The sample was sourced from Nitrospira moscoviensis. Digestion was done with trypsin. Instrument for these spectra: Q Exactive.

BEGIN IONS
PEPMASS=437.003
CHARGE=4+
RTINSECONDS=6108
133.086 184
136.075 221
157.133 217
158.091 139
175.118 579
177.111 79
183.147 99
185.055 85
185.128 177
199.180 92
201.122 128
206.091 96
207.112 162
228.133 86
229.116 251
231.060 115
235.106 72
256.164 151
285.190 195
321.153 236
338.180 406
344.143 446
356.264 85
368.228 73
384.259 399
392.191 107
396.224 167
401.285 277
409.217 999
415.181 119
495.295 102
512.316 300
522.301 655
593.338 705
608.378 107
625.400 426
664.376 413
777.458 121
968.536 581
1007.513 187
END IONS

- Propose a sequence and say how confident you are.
  KGVVQILDDLAALAYR
Confidence: near certain, 99%

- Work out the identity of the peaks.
  m/z 136.075: immonium Y
m/z 157.133: int(LA-CO)
m/z 158.091: y1-NH3
m/z 175.118: y1
m/z 185.128: int(LA)
m/z 201.122: int(LD-CO)
m/z 207.112: int(AY-CO)
m/z 228.133: int(VQ)
m/z 229.116: int(LD)
m/z 231.060: int(DD)
m/z 235.106: int(AY)
m/z 256.164: int(GVV)
m/z 285.190: b3
m/z 321.153: y2-NH3
m/z 338.180: y2
m/z 344.143: int(LDD)
m/z 356.264: a4
m/z 384.259: b4
m/z 392.191: y3-NH3
m/z 409.217: y3
m/z 415.181: int(DDLA)
m/z 495.295: b5-NH3
m/z 512.316: b5
m/z 522.301: y4
m/z 593.338: y5
m/z 608.378: b6-NH3
m/z 625.400: b6
m/z 664.376: y6
m/z 777.458: y7
m/z 968.536: b9
m/z 1007.513: y9